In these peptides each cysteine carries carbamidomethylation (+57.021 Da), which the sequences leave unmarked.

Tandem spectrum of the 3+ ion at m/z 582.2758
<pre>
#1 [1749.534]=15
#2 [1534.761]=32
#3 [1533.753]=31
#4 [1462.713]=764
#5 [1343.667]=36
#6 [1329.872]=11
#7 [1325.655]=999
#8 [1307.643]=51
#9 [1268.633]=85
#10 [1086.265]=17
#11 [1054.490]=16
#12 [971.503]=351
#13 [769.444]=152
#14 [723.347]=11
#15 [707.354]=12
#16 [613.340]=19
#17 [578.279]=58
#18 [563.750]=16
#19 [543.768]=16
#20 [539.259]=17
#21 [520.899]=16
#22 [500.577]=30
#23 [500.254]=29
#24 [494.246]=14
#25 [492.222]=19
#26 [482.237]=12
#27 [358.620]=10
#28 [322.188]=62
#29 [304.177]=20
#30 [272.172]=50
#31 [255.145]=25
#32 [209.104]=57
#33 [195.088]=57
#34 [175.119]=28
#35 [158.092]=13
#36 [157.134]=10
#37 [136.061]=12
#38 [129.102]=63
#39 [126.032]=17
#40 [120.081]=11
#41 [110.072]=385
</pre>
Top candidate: LAHGLS[Phospho]DSDRLNNPR (secure, 99%)
PTMs: phosphorylation on S6
Molecular formula: C68H114N25O27P
Monoisotopic mass: 1743.8054 Da
Precursor mass error: +0.1 ppm
Explained intensity: 89%
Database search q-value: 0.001
Source protein: DUF4706 domain-containing protein (A0A913WP52)
Protein positions: 127-141
Precursor neutral mass: 1743.806 Da
Residues the ladder does not order: L1-A2, G4-S6, S8-D9
Assigned peaks:
<pre>
#1 [1749.534]=15 "unknown"
#2 [1534.761]=32 "y14-98 isotope"
#3 [1533.753]=31 "y14-98"
#4 [1462.713]=764 "y13-98"
#5 [1343.667]=36 "unknown"
#6 [1329.872]=11 "unknown"
#7 [1325.655]=999 "y12-98"
#8 [1307.643]=51 "unknown"
#9 [1268.633]=85 "y11-98"
#10 [1086.265]=17 "unknown"
#11 [1054.490]=16 "unknown"
#12 [971.503]=351 "y8"
#13 [769.444]=152 "y6"
#14 [723.347]=11 "unknown"
#15 [707.354]=12 "unknown"
#16 [613.340]=19 "y5"
#17 [578.279]=58 "y10-98^2"
#18 [563.750]=16 "unknown"
#19 [543.768]=16 "y9^2"
#20 [539.259]=17 "unknown"
#21 [520.899]=16 "y13^3"
#22 [500.577]=30 "unknown"
#23 [500.254]=29 "y4"
#24 [494.246]=14 "unknown"
#25 [492.222]=19 "unknown"
#26 [482.237]=12 "unknown"
#27 [358.620]=10 "unknown"
#28 [322.188]=62 "b3"
#29 [304.177]=20 "b3-18"
#30 [272.172]=50 "y2"
#31 [255.145]=25 "y2-17"
#32 [209.104]=57 "int. AH"
#33 [195.088]=57 "int. HG"
#34 [175.119]=28 "y1"
#35 [158.092]=13 "y1-17"
#36 [157.134]=10 "a2"
#37 [136.061]=12 "unknown"
#38 [129.102]=63 "unknown"
#39 [126.032]=17 "unknown"
#40 [120.081]=11 "unknown"
#41 [110.072]=385 "immonium H"
</pre>

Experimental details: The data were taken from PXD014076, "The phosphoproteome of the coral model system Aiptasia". The material is from Exaiptasia diaphana. Conditions of this sample: material: whole anemones; extract: TiO2 phosphopeptide enrichment after high pH fractionation. Proteins were proteolysed with trypsin. Multiply charged fragments may be listed at their singly charged m/z, since the data were charge-deconvoluted.